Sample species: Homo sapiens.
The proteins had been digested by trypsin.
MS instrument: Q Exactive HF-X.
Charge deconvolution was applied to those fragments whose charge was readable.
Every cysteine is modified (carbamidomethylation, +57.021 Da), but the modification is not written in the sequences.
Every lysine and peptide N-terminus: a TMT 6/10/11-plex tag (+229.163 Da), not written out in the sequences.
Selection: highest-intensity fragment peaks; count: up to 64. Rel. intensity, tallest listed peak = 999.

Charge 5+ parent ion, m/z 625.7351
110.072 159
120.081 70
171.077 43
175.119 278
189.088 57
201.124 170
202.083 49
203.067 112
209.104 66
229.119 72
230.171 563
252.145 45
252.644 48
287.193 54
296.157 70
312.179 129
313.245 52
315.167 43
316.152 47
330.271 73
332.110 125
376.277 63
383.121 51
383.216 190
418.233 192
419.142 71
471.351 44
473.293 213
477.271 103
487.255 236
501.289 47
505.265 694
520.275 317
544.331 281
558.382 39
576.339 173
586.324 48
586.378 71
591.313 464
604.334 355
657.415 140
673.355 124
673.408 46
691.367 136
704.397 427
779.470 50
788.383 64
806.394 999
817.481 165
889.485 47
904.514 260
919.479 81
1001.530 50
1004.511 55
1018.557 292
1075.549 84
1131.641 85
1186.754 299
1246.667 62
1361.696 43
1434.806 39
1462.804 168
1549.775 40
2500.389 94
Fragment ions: 175.119 (y1), 312.179 (y2), 383.216 (y3), 520.275 (y4), 591.313 (y5), 296.157 (y5^2+), 704.397 (y6), 817.481 (y7), 904.514 (y8), 1018.557 (y9), 1131.641 (y10), 1246.667 (y11), 1361.696 (y12), 1549.775 (y14), 287.193 (b1), 418.233 (b2), 505.265 (b3), 604.334 (b4), 691.367 (b5), 806.394 (b6), 919.479 (b7), 1462.804 (b10), 1001.530 (y9-NH3), 487.255 (b3-H2O), 586.324 (b4-H2O), 673.355 (b5-H2O), 788.383 (b6-H2O), 477.271 (a3), 576.339 (a4), 1434.806 (a10), 171.077 (int ST-H2O), 189.088 (int ST), 201.124 (int LS), 202.083 (int NS), 203.067 (int SD), 209.104 (int AH), 229.119 (int DL), 315.167 (int LNS), 316.152 (int SDL), 332.110 (int TDD), 419.142 (int STDD), 471.351 (int KL), 473.293 (int DK), 544.331 (int ADK), 558.382 (int KLS), 586.378 (int DKL), 657.415 (int LADK), 673.408 (int DKLS), 110.072 (imm. H), 230.171 (tag ion)
Interpretation: GMSVSDLADKLSTDDLNSLIAHAHR
Probability: 0.99
Lower-ranked matches: none in contention
Mods: only the fixed ones
Elemental formula: C127[13C]8H224N36[15N]2O44S
Calculated monoisotopic mass: 3123.6388 Da
Precursor mass error: +0.1 ppm
Organism: Homo sapiens
Measured neutral mass: 3123.639 Da